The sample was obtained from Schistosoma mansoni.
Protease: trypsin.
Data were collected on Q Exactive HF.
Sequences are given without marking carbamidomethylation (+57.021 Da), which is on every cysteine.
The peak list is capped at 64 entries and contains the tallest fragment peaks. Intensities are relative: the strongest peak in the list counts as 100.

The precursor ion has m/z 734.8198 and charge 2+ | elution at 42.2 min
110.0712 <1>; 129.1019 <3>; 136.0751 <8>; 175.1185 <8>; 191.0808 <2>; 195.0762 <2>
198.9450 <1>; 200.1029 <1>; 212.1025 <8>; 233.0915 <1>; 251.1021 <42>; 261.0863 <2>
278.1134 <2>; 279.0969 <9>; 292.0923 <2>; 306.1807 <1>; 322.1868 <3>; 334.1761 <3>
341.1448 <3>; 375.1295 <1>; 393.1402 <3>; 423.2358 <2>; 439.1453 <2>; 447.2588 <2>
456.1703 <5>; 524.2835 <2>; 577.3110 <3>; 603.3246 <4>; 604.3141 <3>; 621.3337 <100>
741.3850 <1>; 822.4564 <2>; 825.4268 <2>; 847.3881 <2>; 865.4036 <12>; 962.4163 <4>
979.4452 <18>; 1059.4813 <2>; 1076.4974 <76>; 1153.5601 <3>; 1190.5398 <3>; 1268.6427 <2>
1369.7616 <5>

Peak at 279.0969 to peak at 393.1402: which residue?
Gap of 114.0433 observed, consistent with residue mass 114.0429 for asparagine (N).

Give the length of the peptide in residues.
Number of residues: 12.

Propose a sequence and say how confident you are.
DYNPNEDPTTFR - 99%

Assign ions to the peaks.
immonium Y (136.0751) | y1+ (175.1185) | internal-NP (212.1025) | a2+ (251.1021) | b2-H2O+ (261.0863) | internal-YN (278.1134) | b2+ (279.0969) | y2+ (322.1868) | internal-PNE (341.1448) | b3-H2O+ (375.1295) | b3+ (393.1402) | y3+ (423.2358) | internal-PNED (456.1703) | y4+ (524.2835) | y5-H2O+ (603.3246) | y5+ (621.3337) | y7-H2O+ (847.3881) | y7+ (865.4036) | y8-NH3+ (962.4163) | y8+ (979.4452) | y9-NH3+ (1059.4813) | y9+ (1076.4974) | y10+ (1190.5398)

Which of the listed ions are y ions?
y1, y2, y3, y4, y5, y7, y8, y9 and y10.

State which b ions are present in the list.
b2 and b3.